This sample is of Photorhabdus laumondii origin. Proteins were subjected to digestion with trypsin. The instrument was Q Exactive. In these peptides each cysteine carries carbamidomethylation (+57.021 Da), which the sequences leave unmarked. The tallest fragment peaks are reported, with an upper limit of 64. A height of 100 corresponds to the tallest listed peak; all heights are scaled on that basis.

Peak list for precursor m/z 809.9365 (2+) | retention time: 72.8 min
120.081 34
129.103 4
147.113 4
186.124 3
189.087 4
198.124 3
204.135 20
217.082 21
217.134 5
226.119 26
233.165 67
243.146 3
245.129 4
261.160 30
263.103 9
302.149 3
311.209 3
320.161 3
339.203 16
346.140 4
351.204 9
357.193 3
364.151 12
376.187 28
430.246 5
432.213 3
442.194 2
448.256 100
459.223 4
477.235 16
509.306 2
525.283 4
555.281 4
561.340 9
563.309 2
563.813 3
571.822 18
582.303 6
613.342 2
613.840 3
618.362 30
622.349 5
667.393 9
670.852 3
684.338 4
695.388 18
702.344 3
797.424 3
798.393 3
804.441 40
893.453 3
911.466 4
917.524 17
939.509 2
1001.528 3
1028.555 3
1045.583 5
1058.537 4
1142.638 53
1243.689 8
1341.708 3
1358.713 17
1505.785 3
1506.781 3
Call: IFDTPQIWGLPFGK
Match probability: 0.99
Monoisotopic mass: 1617.8555 Da; Mass error: +1.8 ppm; Share of listed intensity explained: 94%; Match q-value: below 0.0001; Protein: Phospholipase (GPY51_04505, A0A6L9JGH1); Position in protein: 26-39; Observed mass: 1617.858 Da
Identified fragments: 120.081 immonium F | 129.103 y1-H2O | 147.113 y1 | 186.124 y2-H2O | 189.087 internal-DT-CO | 198.124 internal-PQ-CO | 204.135 y2 | 217.082 internal-DT | 217.134 internal-PF-CO | 226.119 internal-PQ | 233.165 a2 | 245.129 internal-PF | 261.160 b2 | 263.103 internal-FD | 302.149 internal-PFG | 339.203 internal-PQI | 346.140 internal-FDT-H2O | 351.204 y3 | 357.193 internal-IWG | 364.151 internal-FDT | 376.187 b3 | 430.246 y4-H2O | 442.194 internal-DTPQ | 448.256 y4 | 459.223 b4-H2O | 477.235 b4 | 525.283 internal-PQIW | 561.340 y5 | 563.309 y10-NH3^2 | 563.813 y10-NH3^2 M+1 | 571.822 y10^2 | 582.303 internal-PQIWG | 613.342 y11-H2O^2 | 613.840 y11-H2O^2 M+1 | 618.362 y6 | 622.349 y11^2 | 670.852 y12-H2O^2 | 684.338 b6-H2O | 695.388 internal-PQIWGL | 702.344 b6 | 797.424 b7-H2O | 804.441 y7 | 917.524 y8 | 1028.555 y9-NH3 | 1045.583 y9 | 1058.537 b9 | 1142.638 y10 | 1243.689 y11 | 1358.713 y12 | 1505.785 y13 | 1506.781 y13 M+1